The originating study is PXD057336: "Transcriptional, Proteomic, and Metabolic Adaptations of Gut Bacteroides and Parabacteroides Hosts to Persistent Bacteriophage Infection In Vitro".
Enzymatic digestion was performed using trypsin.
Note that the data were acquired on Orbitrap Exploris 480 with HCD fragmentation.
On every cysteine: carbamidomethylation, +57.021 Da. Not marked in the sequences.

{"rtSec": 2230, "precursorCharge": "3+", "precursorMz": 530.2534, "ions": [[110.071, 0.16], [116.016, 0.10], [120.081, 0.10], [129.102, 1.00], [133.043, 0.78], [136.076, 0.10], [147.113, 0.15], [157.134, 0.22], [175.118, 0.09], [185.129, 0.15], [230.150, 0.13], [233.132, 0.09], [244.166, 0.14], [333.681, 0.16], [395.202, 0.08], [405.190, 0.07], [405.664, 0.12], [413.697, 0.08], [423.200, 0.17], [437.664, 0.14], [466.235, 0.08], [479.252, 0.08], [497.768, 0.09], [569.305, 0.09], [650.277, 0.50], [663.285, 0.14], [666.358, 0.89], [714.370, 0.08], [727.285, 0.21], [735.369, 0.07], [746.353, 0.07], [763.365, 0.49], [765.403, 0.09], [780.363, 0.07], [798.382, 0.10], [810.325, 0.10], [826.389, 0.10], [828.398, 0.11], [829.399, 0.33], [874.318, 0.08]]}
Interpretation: KQDYDICPSTHPK
Estimated confidence: 99%
Modifications: only the fixed ones; Molecular formula: C68H105N19O23S; Calculated monoisotopic mass: 1587.7351 Da; Mass error: +2.0 ppm; Matched intensity: 65%; Bonds covered: 6 of 12; Residues whose order the peaks leave open: K1-D5, S9-H11
Fragment matches: y1 = 147.113, y2 = 244.166, y5 = 569.305, y6 = 666.358, y6++ = 333.681, y7 = 826.389, y7++ = 413.697, b5 = 650.277, b6 = 763.365, y1-H2O = 129.102, y7-NH3++ = 405.190, b2-H2O++ = 120.081, a6 = 735.369, internal PSTH = 423.200, imm. H = 110.071, imm. C(cam) = 133.043, imm. Y = 136.076